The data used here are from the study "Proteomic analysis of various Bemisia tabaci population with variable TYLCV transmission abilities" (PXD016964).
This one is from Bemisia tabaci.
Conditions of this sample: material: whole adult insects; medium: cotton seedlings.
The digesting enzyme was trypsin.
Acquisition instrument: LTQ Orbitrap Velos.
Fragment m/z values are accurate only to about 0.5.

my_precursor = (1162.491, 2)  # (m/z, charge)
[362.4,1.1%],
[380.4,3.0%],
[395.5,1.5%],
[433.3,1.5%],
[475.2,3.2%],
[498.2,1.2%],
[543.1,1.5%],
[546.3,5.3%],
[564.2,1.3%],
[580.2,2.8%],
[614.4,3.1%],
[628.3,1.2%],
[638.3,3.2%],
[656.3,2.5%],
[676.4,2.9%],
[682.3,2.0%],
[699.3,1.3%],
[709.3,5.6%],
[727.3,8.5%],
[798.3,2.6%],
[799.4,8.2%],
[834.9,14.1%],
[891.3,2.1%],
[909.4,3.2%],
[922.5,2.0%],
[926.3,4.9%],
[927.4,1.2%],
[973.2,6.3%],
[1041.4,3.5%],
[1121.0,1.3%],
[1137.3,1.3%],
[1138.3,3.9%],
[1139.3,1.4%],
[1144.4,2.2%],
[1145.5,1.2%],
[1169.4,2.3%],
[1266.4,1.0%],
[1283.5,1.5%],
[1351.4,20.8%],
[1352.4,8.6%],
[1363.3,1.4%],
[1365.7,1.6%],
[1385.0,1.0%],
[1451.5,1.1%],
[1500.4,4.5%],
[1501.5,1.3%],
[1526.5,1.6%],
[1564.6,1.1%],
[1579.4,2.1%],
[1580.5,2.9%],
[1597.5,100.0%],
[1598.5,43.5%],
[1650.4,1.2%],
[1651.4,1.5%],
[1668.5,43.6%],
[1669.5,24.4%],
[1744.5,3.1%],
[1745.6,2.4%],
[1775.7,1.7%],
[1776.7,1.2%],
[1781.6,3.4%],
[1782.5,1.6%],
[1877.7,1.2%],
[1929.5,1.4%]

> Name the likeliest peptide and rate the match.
{"YSEYIAPC(mmts)PVNDQAFGQC(mmts)VK": "very high, 99%"}

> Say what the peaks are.
580.2,y5
798.3,y7
926.3,y8
1041.4,y9
1351.4,y12
676.4,y12++
1500.4,y13
1597.5,y14
799.4,y14++
1668.5,y15
834.9,y15++
1781.6,y16
891.3,y16++
973.2,b8
1169.4,b10
1526.5,b13
1744.5,b15
1138.3,y10-NH3
638.3,b5-H2O
727.3,y6 or b6
927.4,y8 isotope
1139.3,y10-NH3 isotope
1352.4,y12 isotope
1501.5,y13 isotope
1598.5,y14 isotope
1669.5,y15 isotope
1745.6,b15 isotope
1782.5,y16 isotope

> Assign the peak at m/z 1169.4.
The annotation at m/z 1169.4 is b10, which stands for the first 10 residues (YSEYIAPCPV), charge 1+.

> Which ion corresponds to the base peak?
The identity of the m/z 1597.5 peak is y14: the last 14 residues (PCPVNDQAFGQCVK), charge 1+.

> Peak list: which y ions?
y5, y7, y8, y9, y12, y13, y14, y15 and y16.